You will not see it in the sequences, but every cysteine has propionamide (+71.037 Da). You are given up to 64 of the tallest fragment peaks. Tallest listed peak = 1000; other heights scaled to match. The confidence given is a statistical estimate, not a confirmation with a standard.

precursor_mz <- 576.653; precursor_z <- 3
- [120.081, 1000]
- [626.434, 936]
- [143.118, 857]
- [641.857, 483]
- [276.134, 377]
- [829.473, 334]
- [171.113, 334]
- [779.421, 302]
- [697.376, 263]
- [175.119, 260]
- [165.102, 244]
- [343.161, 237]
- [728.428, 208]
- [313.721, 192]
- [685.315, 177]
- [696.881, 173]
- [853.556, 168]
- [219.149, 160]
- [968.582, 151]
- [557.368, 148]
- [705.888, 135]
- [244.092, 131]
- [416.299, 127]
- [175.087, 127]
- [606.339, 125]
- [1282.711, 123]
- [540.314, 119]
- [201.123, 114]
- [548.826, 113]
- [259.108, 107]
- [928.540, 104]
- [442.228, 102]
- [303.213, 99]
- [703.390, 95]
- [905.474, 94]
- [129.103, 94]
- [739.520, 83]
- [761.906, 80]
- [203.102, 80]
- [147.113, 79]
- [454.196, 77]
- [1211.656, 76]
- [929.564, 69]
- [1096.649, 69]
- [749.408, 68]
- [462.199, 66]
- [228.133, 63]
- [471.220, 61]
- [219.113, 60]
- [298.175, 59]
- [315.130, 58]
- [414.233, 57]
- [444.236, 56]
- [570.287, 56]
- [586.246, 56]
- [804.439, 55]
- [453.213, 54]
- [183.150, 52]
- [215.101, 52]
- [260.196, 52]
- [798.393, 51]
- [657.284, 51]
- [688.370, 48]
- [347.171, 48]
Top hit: AVFQAN(+0.98)QDNLPILKR
Conf.: 0.98
Alternative assignments: none found
Formula: C77H126N22O23
Calculated mass: 1726.9366 Da
Matched intensity: 68%
Backbone bonds with an ion: 12 of 14
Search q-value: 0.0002
Measured neutral mass: 1726.937 Da
Peak identities:
120.081: imm F
143.118: a2
171.113: b2
175.119: y1
228.133: int(NL)
244.092: int(N(+0.98)Q)
276.134: int(FQ)
303.213: y2
313.721: y5^2
315.130: int(QAN(+0.98))
343.161: int(DNL)
347.171: int(FQA)
416.299: y3
462.199: int(FQAN(+0.98))
471.220: int(QDNL)
540.314: y9-NH3^2
548.826: y9^2
606.339: y10^2
626.434: y5
641.857: y11^2
696.881: y12-H2O^2
697.376: y12-NH3^2
705.888: y12^2
739.520: y6
779.421: y13^2
853.556: y7
968.582: y8
1096.649: y9
1282.711: y11

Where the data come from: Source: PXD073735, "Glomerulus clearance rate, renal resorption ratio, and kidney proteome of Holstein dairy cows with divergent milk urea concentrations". The sample comes from Bos taurus. The protease used was trypsin. Instrument | Q Exactive HF.